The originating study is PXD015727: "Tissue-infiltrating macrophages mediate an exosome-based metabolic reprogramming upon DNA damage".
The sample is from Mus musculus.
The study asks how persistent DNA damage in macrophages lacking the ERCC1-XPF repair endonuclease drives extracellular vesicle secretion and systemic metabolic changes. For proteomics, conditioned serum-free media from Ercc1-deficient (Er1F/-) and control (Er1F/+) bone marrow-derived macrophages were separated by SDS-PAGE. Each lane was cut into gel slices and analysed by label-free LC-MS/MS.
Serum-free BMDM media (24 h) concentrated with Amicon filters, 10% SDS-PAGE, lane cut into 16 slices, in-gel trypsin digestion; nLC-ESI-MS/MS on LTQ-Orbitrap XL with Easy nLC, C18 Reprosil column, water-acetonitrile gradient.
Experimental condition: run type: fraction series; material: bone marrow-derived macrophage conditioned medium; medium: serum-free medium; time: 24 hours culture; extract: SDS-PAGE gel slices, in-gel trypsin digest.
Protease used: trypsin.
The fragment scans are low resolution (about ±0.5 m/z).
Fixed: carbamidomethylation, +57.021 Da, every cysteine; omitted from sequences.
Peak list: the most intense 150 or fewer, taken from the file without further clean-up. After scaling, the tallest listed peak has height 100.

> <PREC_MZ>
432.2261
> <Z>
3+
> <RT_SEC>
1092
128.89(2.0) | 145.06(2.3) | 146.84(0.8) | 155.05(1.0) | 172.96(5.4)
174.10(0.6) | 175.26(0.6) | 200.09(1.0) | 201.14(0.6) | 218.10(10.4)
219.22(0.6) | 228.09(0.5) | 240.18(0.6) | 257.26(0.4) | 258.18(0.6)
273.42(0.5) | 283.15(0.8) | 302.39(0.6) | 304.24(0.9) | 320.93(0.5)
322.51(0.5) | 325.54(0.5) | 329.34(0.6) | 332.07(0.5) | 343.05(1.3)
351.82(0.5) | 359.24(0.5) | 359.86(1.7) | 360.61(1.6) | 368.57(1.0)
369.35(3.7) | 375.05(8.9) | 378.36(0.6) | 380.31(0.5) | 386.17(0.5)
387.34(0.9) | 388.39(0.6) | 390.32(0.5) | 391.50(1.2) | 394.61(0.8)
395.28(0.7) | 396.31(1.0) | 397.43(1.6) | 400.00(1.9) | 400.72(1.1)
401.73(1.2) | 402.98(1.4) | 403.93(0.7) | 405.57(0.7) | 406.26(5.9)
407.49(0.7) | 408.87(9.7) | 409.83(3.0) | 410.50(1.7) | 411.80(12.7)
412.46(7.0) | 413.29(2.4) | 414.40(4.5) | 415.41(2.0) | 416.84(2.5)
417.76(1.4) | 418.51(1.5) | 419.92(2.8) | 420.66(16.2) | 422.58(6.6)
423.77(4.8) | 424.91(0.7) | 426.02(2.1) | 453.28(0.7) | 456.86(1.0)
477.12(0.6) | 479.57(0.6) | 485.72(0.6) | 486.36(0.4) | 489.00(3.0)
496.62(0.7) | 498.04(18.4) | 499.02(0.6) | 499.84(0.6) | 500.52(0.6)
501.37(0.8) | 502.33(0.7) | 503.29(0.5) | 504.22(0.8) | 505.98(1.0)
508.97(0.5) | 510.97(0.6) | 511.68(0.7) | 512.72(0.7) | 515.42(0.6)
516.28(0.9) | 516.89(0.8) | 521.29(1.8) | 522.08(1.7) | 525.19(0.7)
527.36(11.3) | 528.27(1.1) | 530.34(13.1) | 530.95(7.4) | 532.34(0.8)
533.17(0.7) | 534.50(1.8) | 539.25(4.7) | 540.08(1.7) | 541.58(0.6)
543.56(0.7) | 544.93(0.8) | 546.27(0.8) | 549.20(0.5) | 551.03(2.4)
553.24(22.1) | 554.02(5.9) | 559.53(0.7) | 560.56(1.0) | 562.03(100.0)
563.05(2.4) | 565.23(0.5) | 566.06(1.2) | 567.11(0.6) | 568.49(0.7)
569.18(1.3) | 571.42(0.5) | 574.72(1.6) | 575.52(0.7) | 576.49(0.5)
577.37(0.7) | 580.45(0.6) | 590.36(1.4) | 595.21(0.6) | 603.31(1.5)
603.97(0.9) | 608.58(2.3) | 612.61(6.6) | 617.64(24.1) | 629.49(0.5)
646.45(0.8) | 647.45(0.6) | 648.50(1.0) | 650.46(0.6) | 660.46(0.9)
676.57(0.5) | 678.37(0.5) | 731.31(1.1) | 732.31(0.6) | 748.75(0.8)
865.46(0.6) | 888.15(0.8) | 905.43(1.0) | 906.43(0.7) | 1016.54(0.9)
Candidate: ATQEFTAKAEAK [99%]
Molecular formula: C56H91N15O20
Precursor mass error: -0.0 ppm
Explained intensity: 46%
Bond coverage: 4 of 11
Species: Mus musculus
Observed mass: 1293.656 Da
Ion assignments: y10++ at 562.03 | y10-NH3++ or y10-H2O++ at 553.24 | y9++ at 498.04 | b10-H2O++ at 530.34 | y2+ at 218.10 | y11+++ at 408.87 | b7++ or y10+++ at 375.05 | y11++ at 612.61 | b2+ at 172.96 | b10++ at 539.25 | a2+ at 145.06